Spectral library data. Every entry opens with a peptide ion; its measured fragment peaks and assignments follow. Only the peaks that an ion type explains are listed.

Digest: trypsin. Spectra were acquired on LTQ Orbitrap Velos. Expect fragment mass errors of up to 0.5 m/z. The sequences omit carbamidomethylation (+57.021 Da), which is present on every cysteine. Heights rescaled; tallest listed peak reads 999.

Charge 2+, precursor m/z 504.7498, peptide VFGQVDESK
219.1 217 a2
247.1 196 b2
276.1 44 a3
304.1 62 b3
432.3 85 b4
455.3 145 y8^2
478.3 149 y4
531.3 47 b5
577.2 129 y5
705.3 63 y6
745.3 48 y7-17
762.3 999 y7
763.3 238 y7 iso1
909.4 93 y8
Confidence: almost certain, 99%

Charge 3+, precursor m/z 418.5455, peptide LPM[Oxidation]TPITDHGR
175.1 53 y1
211.1 31 b2
232.1 26 y2
326.2 121 b6-18^2
369.3 65 y3
381.0 999 y10^3
459.3 25 b4
484.3 55 y4
522.4 199 y9^2
570.9 250 y10^2
585.3 83 y5
669.4 30 b6
Confidence: almost certain, 99%

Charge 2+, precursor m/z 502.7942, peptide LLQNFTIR
175.1 93 y1
199.1 237 a2
227.2 225 b2
288.2 163 y2
355.3 127 b3
389.5 530 y6^2
446.4 162 y7^2
493.5 648 precursor-18^2
536.4 128 y4
616.4 83 b5
650.4 470 y5
651.5 119 y5 iso1
778.4 999 y6
779.4 260 y6 iso1
Confidence: almost certain, 99%

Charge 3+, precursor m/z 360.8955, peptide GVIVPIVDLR
157.0 204 b2
175.2 43 y1
233.6 83 b5^2
251.7 470 y4^2
288.2 270 y2
290.2 199 b6^2
339.8 503 b7^2
369.3 109 b4
370.3 20 b4 iso1
403.3 813 y3
404.2 135 y3 iso1
406.4 90 y7^2
462.9 691 y8^2
466.3 374 b5
467.3 71 b5 iso1
502.3 999 y4
503.3 193 y4 iso1
579.4 593 b6
580.4 139 b6 iso1
615.5 27 y5
712.4 234 y6
713.4 70 y6 iso1
Confidence: almost certain, 99%

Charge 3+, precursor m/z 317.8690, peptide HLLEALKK
129.1 349 y1-18
147.1 422 y1
230.2 999 y4^2
247.1 102 b4^2
251.2 270 b2
275.2 243 y2
311.9 274 precursor-18^3
351.4 239 y6^2
364.2 334 b3
388.3 388 y3
459.3 384 y4
460.3 121 y4 iso1
493.3 555 b4
494.3 156 b4 iso1
564.3 181 b5
Confidence: almost certain, 99%